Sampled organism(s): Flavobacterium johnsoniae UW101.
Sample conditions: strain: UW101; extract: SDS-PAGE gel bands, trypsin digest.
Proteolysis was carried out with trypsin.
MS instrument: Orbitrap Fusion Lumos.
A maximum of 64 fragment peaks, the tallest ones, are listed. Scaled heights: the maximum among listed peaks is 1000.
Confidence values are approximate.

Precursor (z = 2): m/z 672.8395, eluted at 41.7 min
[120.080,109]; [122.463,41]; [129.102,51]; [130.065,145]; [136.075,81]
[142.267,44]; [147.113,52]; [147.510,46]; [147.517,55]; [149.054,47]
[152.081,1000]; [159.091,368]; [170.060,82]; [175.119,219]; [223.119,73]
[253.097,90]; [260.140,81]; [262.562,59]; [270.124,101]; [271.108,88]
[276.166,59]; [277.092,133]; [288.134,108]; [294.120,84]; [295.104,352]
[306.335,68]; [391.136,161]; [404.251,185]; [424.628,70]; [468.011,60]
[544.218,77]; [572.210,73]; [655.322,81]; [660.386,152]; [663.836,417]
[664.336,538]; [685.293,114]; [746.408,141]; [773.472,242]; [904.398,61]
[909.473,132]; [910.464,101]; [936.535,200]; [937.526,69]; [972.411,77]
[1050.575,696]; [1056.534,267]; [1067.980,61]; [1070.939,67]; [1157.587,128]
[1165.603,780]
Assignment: [Acetyl]-HDNYLMQLLR
ID confidence: 0.80
Could also be: none in contention
Neutral mass: 1343.664 Da
Peaks accounted for: 175.119: y1 +R; 660.386: y5; 773.472: y6 +L; 936.535: y7 +Y; 1050.575: y8 +N; 1165.603: y9 +D; 295.104: b2 +[Acetyl]-HD; 572.210: b4 +NY; 685.293: b5 +L; 277.092: b2-H2O; 391.136: b3-H2O; 152.081: a1; 544.218: a4; 663.836: p-H2O++; 136.075: imm Y; 664.336: p-H2O++ M+1